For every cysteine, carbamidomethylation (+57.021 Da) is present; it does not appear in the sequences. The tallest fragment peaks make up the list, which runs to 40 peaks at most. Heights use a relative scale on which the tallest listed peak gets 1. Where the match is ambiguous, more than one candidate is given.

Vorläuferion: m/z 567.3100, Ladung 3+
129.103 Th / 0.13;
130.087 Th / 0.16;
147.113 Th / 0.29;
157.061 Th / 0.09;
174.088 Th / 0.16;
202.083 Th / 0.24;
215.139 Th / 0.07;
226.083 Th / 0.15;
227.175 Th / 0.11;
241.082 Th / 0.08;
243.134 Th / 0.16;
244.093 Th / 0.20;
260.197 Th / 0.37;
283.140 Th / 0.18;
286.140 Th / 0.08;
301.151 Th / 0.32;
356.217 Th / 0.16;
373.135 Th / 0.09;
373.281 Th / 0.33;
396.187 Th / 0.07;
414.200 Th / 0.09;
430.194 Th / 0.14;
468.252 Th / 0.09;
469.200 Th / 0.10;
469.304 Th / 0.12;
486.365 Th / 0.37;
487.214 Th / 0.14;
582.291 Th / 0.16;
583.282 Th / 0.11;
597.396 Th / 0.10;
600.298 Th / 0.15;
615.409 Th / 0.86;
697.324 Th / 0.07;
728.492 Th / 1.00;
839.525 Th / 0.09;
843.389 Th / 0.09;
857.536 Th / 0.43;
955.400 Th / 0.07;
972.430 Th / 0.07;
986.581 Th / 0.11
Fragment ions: 147.11 = y1 +K, 260.20 = y2 +I, 373.28 = y3 +I, 486.37 = y4 +I, 615.41 = y5 +E, 728.49 = y6 +I, 857.54 = y7 +E, 986.58 = y8 +Q[Deamidated], 202.08 = b2 +NS, 301.15 = b3 +V, 430.19 = b4 +E, 487.21 = b5 +G, 600.30 = b6 +L, 843.39 = b8 +NQ[Deamidated], 972.43 = b9 +E, 129.10 = y1-H2O, 130.09 = y1-NH3, 597.40 = y5-H2O, 839.53 = y7-H2O, 283.14 = b3-H2O, 469.20 = b5-H2O, 582.29 = b6-H2O, 955.40 = b9-NH3, 174.09 = a2, 215.14 = int. EI-CO, 227.18 = int. II, 243.13 = int. EI, 244.09 = int. NQ[Deamidated], 286.14 = int. VEG, 356.22 = int. IEI, 373.14 = int. NQ[Deamidated]E, 414.20 = int. EGLN, 469.30 = int. IEII
Likeliest peptide: NSVEGLNQ[Deamidated]EIEIIIK
Conf.: 0.85
Other contenders: NSVEGLN[Deamidated]QEIEIIIK, 0.15
Chemical formula: C74H126N18O27
Calculated monoisotopic mass: 1698.9040 Da
Mass error: +2.5 ppm
Share of listed intensity explained: 92%
Cleavages seen: 13 of 14

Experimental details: The sample is from Homo sapiens. Proteins were cut into peptides with trypsin. These are HCD spectra.